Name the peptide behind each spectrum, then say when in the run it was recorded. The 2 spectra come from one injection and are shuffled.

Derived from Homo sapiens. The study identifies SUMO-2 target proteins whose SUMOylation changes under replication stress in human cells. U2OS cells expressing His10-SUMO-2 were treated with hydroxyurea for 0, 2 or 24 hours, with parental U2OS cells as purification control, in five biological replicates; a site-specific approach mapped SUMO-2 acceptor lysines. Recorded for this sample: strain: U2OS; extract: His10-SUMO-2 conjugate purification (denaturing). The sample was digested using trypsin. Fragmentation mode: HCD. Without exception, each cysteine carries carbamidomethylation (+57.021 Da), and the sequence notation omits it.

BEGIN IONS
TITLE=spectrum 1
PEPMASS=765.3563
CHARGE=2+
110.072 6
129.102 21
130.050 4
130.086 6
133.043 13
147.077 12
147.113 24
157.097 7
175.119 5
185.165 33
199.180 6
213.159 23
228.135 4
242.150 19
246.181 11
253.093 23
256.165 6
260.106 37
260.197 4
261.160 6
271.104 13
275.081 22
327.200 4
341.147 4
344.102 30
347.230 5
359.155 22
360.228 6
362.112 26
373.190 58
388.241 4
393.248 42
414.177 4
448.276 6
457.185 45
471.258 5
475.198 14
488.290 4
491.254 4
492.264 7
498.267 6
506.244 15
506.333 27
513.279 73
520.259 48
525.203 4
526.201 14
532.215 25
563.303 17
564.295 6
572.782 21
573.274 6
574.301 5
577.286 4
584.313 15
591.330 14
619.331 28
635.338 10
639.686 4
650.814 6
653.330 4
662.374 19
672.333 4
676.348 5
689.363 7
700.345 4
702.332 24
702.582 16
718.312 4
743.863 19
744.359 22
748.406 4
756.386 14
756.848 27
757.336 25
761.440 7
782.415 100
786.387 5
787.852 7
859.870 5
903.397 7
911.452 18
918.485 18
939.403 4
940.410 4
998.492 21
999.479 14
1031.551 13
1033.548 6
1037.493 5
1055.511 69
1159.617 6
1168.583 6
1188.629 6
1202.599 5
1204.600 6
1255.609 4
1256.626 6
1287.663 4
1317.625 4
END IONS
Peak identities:
y1	175.119
y5	513.279
y6	584.313
y8	782.415
y9	911.452
y10	998.492
y11	1055.511
y12	1168.583
y13	1255.609
b2	275.081
b3	362.112
b4	475.198
b5	532.215
y11-H2O	1037.493
b3-H2O	344.102
b4-H2O	457.185
parent-NH3^2	756.848
C(cam) immonium	133.043
Assignment: (+43.01)-ACSLGSEPTAPGPSR (99%)
RT: 46.0 min

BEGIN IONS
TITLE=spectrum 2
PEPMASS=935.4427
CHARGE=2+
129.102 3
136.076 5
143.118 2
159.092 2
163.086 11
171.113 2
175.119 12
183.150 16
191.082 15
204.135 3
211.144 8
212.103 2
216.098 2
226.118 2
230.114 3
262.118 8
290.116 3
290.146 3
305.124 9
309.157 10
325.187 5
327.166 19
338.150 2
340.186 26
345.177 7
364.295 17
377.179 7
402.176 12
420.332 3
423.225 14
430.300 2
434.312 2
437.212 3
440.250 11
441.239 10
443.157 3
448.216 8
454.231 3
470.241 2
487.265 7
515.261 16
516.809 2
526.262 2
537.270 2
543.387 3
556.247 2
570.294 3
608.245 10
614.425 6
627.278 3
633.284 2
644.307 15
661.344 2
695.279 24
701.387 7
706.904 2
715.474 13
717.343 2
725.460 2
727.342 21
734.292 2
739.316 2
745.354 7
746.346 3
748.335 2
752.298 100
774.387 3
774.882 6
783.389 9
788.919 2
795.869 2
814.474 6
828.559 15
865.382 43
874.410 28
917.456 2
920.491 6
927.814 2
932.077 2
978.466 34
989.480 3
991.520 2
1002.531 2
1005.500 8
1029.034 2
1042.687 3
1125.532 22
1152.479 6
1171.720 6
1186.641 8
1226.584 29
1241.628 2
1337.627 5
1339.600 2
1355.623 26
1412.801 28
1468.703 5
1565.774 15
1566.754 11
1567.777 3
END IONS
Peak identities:
y1	175.119
y2	290.146
y3	377.179
y4	448.216
y5	608.245
y6	695.279
y7	752.298
y8	865.382
y9	978.466
y10	1125.532
y11	1226.584
y12	1355.623
y13	1468.703
y14	1565.774
y14^2	783.389
b1	191.082
b2	305.124
b3	402.176
b4	515.261
b5	644.307
b6	745.354
b8	1005.500
y7-H2O	734.292
y12-H2O	1337.627
y14-H2O^2	774.387
y14-NH3^2	774.882
b5-NH3	627.278
b6-H2O	727.342
b7-H2O	874.410
a1	163.086
a4	487.265
internal-LG-CO	143.118
internal-LG	171.113
internal-PI-CO	183.150
internal-PI	211.144
internal-NP	212.103
internal-NPI	325.187
internal-PIE	340.186
internal-NPIE	454.231
internal-PIETFL	701.387
Assignment: (+43.01)-FNPIETFLLGSCASDR (99%)
RT: 110.5 min